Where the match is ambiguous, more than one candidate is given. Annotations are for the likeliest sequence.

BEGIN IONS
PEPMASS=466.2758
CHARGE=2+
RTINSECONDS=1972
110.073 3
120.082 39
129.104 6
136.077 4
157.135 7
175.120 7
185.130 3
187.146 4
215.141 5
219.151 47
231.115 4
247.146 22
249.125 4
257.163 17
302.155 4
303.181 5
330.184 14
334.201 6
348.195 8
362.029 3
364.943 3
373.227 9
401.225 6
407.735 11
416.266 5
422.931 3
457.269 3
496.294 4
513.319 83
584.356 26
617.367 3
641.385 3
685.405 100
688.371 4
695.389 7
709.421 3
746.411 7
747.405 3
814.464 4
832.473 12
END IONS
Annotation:
685.405,y7
513.319,y5
219.151,a2
120.082,Imm-F
584.356,y6
247.146,b2
257.163,y5++
330.184,b3-H2O
832.473,y8
407.735,y8-H2O++
348.195,b3
157.135,int LA-CO
175.120,y1
401.225,b4-H2O
334.201,y7-H2O++
303.181,y3
416.266,y4
249.125,int FT
231.115,int FT-H2O
814.464,y8-H2O
496.294,y5-NH3
457.269,precursor-H2O++
185.130,int LA
First choice: VFTAPLAGR
Probability: 0.99
PTMs: none
Elemental formula: C43H70N12O11
Explained intensity: 85%
Species: Homo sapiens
Observed mass: 930.537 Da

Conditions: The biological material was derived from Homo sapiens. Spectra were acquired by HCD fragmentation.